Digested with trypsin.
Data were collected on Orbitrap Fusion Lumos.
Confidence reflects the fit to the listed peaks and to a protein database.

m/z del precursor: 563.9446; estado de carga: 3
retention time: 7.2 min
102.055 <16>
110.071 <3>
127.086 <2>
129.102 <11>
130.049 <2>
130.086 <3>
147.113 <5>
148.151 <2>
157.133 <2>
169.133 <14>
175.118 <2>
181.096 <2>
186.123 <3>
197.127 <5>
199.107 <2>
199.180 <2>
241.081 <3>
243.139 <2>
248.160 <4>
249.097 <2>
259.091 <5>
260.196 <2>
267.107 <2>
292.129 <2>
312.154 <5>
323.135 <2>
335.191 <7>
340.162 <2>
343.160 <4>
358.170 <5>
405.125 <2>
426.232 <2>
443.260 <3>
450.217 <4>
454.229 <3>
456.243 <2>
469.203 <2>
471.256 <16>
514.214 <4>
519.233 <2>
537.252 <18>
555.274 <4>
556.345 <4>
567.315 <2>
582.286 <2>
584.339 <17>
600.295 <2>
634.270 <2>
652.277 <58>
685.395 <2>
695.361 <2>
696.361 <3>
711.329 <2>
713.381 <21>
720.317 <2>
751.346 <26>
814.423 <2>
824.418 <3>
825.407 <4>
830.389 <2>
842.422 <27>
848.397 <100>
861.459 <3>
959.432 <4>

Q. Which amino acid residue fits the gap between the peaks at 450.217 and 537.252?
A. Peak-to-peak difference 87.035; matches serine (S), residue mass 87.032.

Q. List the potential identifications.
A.
* KNDILEEPVDSDSTK [99%]

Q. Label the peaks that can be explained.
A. 102.055 [imm(E)]; 129.102 [y1-H2O+]; 130.086 [y1-NH3+]; 147.113 [y1+]; 169.133 [internal PV-CO]; 197.127 [internal PV]; 241.081 [internal EE-H2O]; 248.160 [y2+]; 259.091 [internal EE]; 312.154 [internal PVD]; 335.191 [y3+]; 340.162 [b3-H2O+]; 343.160 [internal NDI]; 358.170 [b3+]; 405.125 [internal DSDS]; 443.260 [a4+]; 450.217 [y4+]; 454.229 [b4-NH3+]; 456.243 [internal NDIL]; 471.256 [b4+]; 514.214 [internal PVDSD]; 537.252 [y5+]; 556.345 [a5+]; 567.315 [b5-NH3+]; 584.339 [b5+]; 634.270 [y6-H2O+]; 652.277 [y6+]; 696.361 [b6-NH3+]; 713.381 [b6+]; 751.346 [y7+]; 814.423 [a7+]; 824.418 [b7-H2O+]; 830.389 [y8-H2O+]; 842.422 [b7+]; 848.397 [y8+]; 959.432 [y9-H2O+]

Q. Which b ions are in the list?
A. b3, b4, b5, b6 and b7.